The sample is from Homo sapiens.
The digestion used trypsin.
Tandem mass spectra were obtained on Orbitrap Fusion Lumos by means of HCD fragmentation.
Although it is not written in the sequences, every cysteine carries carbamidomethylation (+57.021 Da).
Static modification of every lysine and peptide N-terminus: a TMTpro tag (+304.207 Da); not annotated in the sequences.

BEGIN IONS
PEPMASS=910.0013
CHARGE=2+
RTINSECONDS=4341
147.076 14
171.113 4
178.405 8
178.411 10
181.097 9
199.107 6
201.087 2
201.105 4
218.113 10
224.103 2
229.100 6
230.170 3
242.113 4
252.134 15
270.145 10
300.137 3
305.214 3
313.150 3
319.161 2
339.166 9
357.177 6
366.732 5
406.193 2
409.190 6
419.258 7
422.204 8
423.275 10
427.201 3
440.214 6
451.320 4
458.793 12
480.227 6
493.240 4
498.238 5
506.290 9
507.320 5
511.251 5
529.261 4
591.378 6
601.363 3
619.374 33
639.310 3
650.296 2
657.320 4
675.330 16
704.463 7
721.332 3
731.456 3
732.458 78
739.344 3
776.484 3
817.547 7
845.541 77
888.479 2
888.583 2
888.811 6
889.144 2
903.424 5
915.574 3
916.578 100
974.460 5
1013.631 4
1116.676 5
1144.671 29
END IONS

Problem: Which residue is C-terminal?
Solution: It is glutamine (Q).

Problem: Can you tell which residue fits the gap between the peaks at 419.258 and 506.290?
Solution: The residue mass of serine (S) is 87.032, which matches the gap of 87.032.

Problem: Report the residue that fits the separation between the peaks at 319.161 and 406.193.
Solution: The spacing of 87.032 matches serine (S), whose residue mass is 87.032.

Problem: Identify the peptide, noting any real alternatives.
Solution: NSLLIAPMPTASTAQ (prob. 0.99)

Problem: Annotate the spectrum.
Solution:
916.578: b6
732.458: b4
845.541: b5
619.374: b3
1144.671: b8
675.330: y7
252.134: int. PTA-18
147.076: y1
218.113: y2
270.145: int. PTA
506.290: b2
181.097: int. PT-18
704.463: a4
817.547: a5
419.258: b1
199.107: int. PT
229.100: int. PM
357.177: int. PTAS
591.378: a3
498.238: int. PMPTA
1116.676: a8
974.460: y10
903.424: y9
1013.631: b7
529.261: int. PTASTA
171.113: int. PT-28
201.105: int. PM-28
657.320: y7-18
427.201: int. PMPT
601.363: b3-18
305.214: tag ion
300.137: int. APM
201.087: y2-17
319.161: y3
888.583: a6
406.193: y4

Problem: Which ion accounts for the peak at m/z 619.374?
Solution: m/z 619.374 is b3: the first 3 residues (NSL), charge 1+.

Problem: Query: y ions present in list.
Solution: y1, y2, y3, y4, y7, y9 and y10.

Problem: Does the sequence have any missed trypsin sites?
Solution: No missed cleavages.

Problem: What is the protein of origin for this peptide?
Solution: Ribonucleoside-diphosphate reductase large subunit (RRM1, P23921), residues 595 to 609.